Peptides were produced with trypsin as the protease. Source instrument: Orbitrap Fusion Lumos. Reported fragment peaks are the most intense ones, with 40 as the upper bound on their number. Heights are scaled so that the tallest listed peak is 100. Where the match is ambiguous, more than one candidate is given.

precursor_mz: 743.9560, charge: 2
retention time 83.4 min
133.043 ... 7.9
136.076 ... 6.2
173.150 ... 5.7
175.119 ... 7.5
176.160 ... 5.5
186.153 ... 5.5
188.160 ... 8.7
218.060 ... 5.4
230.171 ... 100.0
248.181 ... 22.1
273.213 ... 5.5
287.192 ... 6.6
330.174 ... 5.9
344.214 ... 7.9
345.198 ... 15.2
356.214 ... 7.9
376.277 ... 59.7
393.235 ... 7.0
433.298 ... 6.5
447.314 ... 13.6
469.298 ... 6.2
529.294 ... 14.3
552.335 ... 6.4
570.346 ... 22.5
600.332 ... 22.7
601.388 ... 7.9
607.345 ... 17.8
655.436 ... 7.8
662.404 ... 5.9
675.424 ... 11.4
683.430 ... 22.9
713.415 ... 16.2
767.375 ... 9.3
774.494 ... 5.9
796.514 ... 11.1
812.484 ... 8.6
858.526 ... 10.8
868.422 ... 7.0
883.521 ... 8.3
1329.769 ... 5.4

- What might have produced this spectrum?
  (tmt)-NGQALVALDK(tmt)
Match probability: 99%
Other contenders: none

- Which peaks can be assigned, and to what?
  230.171: whole tag, 344.214: b1, 376.277: y1, 529.294: b3, 600.332: b4, 675.424: y4, 713.415: b5, 774.494: y5, 812.484: b6, 883.521: b7

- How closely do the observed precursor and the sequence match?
  The calculated m/z equals 743.9533; accordingly, the error equals +3.6 ppm.

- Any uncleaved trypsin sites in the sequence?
  No.

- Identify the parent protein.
  Actin-binding LIM protein 2 (Ablim2, Q8BL65), residues 162 to 171.

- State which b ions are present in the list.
  b1, b3, b4, b5, b6 and b7.